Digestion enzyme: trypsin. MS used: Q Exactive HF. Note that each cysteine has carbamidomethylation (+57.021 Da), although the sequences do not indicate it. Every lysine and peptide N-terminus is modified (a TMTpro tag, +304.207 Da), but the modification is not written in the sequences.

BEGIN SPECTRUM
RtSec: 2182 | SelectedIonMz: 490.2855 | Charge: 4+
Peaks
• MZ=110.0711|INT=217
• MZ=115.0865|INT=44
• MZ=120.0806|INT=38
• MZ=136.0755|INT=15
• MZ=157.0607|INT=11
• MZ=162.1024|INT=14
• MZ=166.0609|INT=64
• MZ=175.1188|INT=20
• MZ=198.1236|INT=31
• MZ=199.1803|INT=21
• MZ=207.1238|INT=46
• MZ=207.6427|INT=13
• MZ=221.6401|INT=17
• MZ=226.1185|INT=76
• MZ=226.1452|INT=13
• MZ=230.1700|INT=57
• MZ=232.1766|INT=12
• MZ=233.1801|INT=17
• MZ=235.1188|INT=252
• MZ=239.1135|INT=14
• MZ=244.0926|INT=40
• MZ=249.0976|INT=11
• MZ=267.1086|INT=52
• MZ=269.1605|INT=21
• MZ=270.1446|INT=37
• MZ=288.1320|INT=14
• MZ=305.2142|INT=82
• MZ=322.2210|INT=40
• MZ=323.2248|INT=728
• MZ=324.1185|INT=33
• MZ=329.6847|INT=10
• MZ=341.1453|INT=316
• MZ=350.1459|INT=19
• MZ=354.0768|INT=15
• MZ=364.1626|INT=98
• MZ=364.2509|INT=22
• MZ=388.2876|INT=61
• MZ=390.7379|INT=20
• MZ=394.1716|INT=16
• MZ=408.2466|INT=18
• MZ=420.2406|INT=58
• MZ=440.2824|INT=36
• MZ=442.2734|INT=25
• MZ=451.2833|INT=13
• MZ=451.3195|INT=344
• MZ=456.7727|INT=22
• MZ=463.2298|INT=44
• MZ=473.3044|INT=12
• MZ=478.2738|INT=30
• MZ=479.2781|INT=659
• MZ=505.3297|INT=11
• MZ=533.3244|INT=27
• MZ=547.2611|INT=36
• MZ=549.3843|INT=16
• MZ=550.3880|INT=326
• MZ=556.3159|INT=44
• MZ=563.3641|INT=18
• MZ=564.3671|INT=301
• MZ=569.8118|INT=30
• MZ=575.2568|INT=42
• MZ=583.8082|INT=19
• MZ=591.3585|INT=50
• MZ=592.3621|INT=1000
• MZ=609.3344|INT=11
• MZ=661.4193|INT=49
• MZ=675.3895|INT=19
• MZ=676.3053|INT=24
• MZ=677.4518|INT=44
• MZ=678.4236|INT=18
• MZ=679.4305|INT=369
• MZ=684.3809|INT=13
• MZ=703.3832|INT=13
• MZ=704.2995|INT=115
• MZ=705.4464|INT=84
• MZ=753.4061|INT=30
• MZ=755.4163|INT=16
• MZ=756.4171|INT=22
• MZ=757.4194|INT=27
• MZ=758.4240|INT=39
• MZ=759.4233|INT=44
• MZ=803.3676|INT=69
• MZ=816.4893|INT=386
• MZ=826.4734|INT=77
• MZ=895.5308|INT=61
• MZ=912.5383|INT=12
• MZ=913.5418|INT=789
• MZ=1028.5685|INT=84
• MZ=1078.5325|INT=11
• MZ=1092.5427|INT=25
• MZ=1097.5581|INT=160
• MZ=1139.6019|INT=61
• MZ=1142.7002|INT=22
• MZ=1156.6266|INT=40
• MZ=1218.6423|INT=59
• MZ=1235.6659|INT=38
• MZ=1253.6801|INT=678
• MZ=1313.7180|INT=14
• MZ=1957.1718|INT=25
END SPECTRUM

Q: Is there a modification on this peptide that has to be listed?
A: No reportable modification.

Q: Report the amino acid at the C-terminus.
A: K, that is, lysine.

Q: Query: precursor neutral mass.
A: 1957.113 Da, obtained as 4 × (m/z − 1.00728).

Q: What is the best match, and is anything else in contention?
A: SSIIPQDPHEVK
Estimated probability: 0.99
Other candidates: -

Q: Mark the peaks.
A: 451.3195 y(1)+, 550.3880 y(2)+, 679.4305 y(3)+, 816.4893 y(4)+, 913.5418 y(5)+, 1028.5685 y(6)+, 1156.6266 y(7)+, 1253.6801 y(8)+, 479.2781 b(2)+, 592.3621 b(3)+, 705.4464 b(4)+, 661.4193 y(3)-H2O+, 895.5308 y(5)-H2O+, 1139.6019 y(7)-NH3+, 569.8118 y(7)-H2O++, 1235.6659 y(8)-H2O+, 912.5383 b(6)-H2O+, 364.2509 a(1)+, 451.2833 a(2)+, 564.3671 a(3)+, 677.4518 a(4)+, 198.1236 int PQ-CO, 207.1238 int PH-CO, 226.1185 int PQ, 235.1188 int PH, 239.1135 int HE-CO, 244.0926 int QD, 249.0976 int HE-H2O, 267.1086 int HE, 341.1453 int PQD, 350.1459 int DPH, 364.1626 int PHE, 463.2298 int PHEV, 575.2568 int PQDPH, 704.2995 int PQDPHE, 110.0711 immonium H, 305.2142 tag ion

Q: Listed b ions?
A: b2, b3 and b4.

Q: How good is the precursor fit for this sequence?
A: The theoretical m/z is 490.2855, which gives an error of 0.0 ppm.

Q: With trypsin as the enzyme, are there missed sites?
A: Missed sites: 0.